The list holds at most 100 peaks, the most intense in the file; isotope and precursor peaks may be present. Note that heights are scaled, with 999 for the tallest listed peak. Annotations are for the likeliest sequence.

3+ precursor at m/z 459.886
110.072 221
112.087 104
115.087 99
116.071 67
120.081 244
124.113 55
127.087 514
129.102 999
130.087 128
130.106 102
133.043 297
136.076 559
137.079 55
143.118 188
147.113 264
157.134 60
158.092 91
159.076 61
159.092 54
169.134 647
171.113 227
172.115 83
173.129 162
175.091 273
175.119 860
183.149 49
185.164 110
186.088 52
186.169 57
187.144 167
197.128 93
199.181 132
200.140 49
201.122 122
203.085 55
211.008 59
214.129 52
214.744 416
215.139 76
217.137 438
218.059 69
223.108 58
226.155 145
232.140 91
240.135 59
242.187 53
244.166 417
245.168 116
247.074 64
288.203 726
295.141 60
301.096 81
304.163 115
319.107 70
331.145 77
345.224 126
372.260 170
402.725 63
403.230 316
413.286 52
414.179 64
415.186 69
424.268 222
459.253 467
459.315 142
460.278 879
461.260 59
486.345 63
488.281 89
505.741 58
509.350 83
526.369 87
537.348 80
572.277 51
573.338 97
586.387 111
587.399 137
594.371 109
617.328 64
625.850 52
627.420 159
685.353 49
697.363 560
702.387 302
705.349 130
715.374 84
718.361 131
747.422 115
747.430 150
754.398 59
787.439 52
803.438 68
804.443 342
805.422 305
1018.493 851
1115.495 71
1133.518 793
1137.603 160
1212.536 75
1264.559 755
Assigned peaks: 112.087 -> Imm-R-NH3 | 158.092 -> y1-NH3 | 175.119 -> y1 | 217.137 -> a2 | 304.163 -> y2 | 572.277 -> y4-NH3 | 702.387 -> y5 | 1018.493 -> y8 | 1133.518 -> y9 | 1264.559 -> y10
Leading candidate: IMDSNDLERER
Confidence: very high
Elemental formula: C54H92N18O22S | Share of listed intensity explained: 22% | Bond coverage: 6 of 10 | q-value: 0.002 | Protein: Tr-type G domain-containing protein (BRADI_3g10530v3, A0A2K2CWE5) | Protein positions: 158-168 | Neutral mass: 1376.636 Da | Order not shown by the fragments: S4-D6, L7-R9

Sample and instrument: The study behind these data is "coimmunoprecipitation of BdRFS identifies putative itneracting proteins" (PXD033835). Biological source: Brachypodium distachyon. The proteins had been digested by trypsin. Tandem mass spectra were obtained on Q Exactive HF. Fragments with a clear isotope pattern were recalculated as singly charged ions.